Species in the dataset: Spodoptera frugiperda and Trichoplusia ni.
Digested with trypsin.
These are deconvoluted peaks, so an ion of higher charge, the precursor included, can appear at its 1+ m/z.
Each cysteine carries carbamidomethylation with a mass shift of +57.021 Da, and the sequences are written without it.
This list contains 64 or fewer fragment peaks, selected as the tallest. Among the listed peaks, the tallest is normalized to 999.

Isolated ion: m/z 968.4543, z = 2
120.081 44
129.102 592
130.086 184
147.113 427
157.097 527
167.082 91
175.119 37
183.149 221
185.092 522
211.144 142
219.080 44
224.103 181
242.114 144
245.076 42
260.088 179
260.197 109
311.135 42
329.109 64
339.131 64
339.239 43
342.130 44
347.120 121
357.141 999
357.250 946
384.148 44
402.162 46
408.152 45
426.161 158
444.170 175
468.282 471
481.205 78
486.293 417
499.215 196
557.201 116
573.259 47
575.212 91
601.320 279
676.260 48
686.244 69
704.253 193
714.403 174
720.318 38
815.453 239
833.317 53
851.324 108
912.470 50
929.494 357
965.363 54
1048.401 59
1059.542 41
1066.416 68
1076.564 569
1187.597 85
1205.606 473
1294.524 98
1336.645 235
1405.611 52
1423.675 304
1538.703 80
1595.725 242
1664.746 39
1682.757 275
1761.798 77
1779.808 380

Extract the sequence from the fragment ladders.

The 2+ precursor ion, m/z 968.4543, has neutral mass 1934.894 Da.

Reading the y ions from the C-terminus, with water plus a proton (19.018) as the start:
y1 147.113: +128.095 = K
y2 260.197: +113.084 = L/I
y3 357.250: +97.053 = P
y4 486.293: +129.043 = E
y5 601.320: +115.027 = D
y6 714.403: +113.083 = L/I
y7 815.453: +101.050 = T
y8 929.494: +114.041 = N
y9 1076.564: +147.070 = F
y10 1205.606: +129.042 = E
y11 1336.645: +131.039 = M
y12 1423.675: +87.030 = S
y13 1538.703: +115.028 = D
y14 1595.725: +57.022 = G
y15 1682.757: +87.032 = S
y16 1779.808: +97.051 = P
Step from the final y ion to the whole peptide (MH+): 156.09 = a gap consistent with R, or G + V

That gives [156.09]PSGDSMEFNTLDEPLK; these steps do not settle the rest. L = Leu or Ile.

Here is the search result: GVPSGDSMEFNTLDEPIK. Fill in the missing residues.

Gap 156.09 -> GV (156.090)
Total: 1934.893 Da calculated, 1934.894 Da from the precursor.

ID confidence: confident, 99%
Labelled peaks: y1 at 147.11; y2 at 260.20; y3 at 357.25; y4 at 486.29; y5 at 601.32; y6 at 714.40; y7 at 815.45; y8 at 929.49; y9 at 1076.56; y10 at 1205.61; y11 at 1336.65; y12 at 1423.68; y13 at 1538.70; y14 at 1595.73; y15 at 1682.76; y16 at 1779.81; b2 at 157.10; y1-NH3 at 130.09; y3-H2O at 339.24; y4-H2O at 468.28; y8-NH3 at 912.47; y9-NH3 at 1059.54; y10-H2O at 1187.60; y15-H2O at 1664.75; y16-H2O at 1761.80; a2 at 129.10; internal PS-H2O at 167.08; internal PI-CO at 183.15; internal PS at 185.09; internal PI at 211.14; internal SM at 219.08; internal PSG-H2O at 224.10; internal PSG at 242.11; internal DE at 245.08; internal SGD at 260.09; internal DEP at 342.13; internal SGDS at 347.12; internal PSGD at 357.14; internal PSGDS at 444.17; internal PSGDSM at 575.21; imm(F) at 120.08